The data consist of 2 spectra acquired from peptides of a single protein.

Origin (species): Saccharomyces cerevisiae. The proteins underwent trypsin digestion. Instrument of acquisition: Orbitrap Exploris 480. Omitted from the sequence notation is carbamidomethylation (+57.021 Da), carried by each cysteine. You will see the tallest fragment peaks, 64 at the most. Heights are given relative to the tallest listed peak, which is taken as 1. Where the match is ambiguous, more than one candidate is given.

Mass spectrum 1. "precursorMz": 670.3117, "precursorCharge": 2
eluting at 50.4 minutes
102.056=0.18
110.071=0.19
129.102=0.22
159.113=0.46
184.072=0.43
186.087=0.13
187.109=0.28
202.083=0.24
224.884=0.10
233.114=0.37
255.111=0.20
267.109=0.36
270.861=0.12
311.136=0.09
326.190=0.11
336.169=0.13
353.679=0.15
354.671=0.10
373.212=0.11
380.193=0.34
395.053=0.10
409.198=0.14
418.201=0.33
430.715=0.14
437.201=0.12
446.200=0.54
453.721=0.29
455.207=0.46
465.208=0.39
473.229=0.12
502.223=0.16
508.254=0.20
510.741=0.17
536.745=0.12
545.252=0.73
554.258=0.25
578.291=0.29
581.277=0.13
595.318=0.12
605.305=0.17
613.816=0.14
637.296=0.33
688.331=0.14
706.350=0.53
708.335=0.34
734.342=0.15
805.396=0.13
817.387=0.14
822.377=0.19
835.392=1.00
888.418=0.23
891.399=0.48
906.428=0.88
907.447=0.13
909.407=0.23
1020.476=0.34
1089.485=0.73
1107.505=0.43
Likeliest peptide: TPHEIQEANSVD - 0.99
Peaks accounted for:
102.056	imm E
110.071	imm H
159.113	internal-SV-CO
184.072	internal-NS-H2O
186.087	internal-AN
187.109	internal-SV
202.083	internal-NS
233.114	y2
267.109	internal-HE
336.169	b3
353.679	b6(2+)
380.193	internal-HEI
409.198	b7-H2O(2+)
418.201	b7(2+)
453.721	b8(2+)
465.208	b4
502.223	b9-NH3(2+)
508.254	internal-HEIQ
510.741	b9(2+)
545.252	b10-H2O(2+)
554.258	b10(2+)
578.291	b5
605.305	internal-PHEIQ
688.331	b6-H2O
706.350	b6
734.342	internal-PHEIQE
817.387	b7-H2O
835.392	b7
888.418	b8-H2O
906.428	b8
1020.476	b9
1089.485	b10-H2O
1107.505	b10

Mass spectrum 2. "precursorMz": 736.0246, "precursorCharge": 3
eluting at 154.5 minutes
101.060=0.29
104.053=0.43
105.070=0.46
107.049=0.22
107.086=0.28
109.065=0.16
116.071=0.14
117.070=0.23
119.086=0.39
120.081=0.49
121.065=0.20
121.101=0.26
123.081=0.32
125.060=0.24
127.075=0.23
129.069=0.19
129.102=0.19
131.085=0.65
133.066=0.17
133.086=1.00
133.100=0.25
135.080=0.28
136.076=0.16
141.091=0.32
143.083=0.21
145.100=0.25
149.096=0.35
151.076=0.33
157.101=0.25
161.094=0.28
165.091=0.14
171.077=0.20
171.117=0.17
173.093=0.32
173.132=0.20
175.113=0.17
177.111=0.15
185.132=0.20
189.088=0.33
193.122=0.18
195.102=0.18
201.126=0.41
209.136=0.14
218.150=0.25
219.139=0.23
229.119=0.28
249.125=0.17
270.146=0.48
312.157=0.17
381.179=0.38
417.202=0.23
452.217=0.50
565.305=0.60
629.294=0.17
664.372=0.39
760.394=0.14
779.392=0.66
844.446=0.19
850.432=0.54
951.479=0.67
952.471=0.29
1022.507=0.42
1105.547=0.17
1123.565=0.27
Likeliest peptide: STVETFISSMTATADVLAM[Dioxidation]AK - 0.90
Peaks accounted for:
104.053	imm M
120.081	imm F
129.102	y1-H2O
161.094	a2
171.077	b2-H2O
173.093	internal-TA
189.088	b2
201.126	y2-NH3
218.150	y2
229.119	internal-VE
249.125	internal-TF
270.146	b3-H2O
381.179	y3
417.202	b4
452.217	y4
565.305	y5
664.372	y6
760.394	b7-H2O
779.392	y7
850.432	y8
951.479	y9
952.471	b9
1022.507	y10
1105.547	y11-H2O
1123.565	y11

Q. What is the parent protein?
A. Cytochrome b-c1 complex subunit Rieske, mitochondrial (RIP1, P08067).

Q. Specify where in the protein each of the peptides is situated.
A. STVETFISSMTATADVLAMAK (73-93), TPHEIQEANSVD (122-133).

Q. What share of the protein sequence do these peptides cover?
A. The covered part amounts to 33 of 215 residues (15%).